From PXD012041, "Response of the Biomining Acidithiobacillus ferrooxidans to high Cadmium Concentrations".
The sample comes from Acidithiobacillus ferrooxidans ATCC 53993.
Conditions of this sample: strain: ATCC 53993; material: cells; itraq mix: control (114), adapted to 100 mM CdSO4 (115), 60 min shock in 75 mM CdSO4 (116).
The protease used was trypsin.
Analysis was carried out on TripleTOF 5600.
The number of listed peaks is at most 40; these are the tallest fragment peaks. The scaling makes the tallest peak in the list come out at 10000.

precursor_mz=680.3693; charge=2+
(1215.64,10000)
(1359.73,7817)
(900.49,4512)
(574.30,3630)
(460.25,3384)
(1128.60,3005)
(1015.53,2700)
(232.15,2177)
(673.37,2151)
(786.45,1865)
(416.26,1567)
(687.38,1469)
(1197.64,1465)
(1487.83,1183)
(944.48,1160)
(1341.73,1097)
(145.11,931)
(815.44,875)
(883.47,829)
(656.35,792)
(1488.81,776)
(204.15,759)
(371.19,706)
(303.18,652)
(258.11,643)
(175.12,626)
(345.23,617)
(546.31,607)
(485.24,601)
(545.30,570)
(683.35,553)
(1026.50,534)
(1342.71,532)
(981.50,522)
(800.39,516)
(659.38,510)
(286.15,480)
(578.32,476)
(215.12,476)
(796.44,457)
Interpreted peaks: 175.12 is y1 +R | 303.18 is y3 +AG | 416.26 is y4 +I | 545.30 is y5 +E | 673.37 is y6 +Q | 786.45 is y7 +I | 900.49 is y8 +N | 1015.53 is y9 +D | 345.23 is b2 +(itraq4)-SL | 460.25 is b3 +D | 574.30 is b4 +N | 687.38 is b5 +I | 815.44 is b6 +Q | 944.48 is b7 +E | 1128.60 is b9 +IA | 286.15 is y3-NH3 | 883.47 is y8-NH3 | 204.15 is a1 | 659.38 is a5 | 258.11 is int(QE) | 371.19 is int(IQE)
Top candidate: (itraq4)-SLDNIQEIAGR (confidence 99%)
Modified residues: an iTRAQ 4-plex tag on the N-terminus; Chemical formula: C54[13C]3H98N17[15N]O20; Precursor error: -2.6 ppm; Bonds covered: 9 of 10; Protein: 3-dehydroquinate synthase (aroB, B5EP40); Protein positions: 77-87; Organism: Acidithiobacillus ferrooxidans; Neutral mass: 1358.724 Da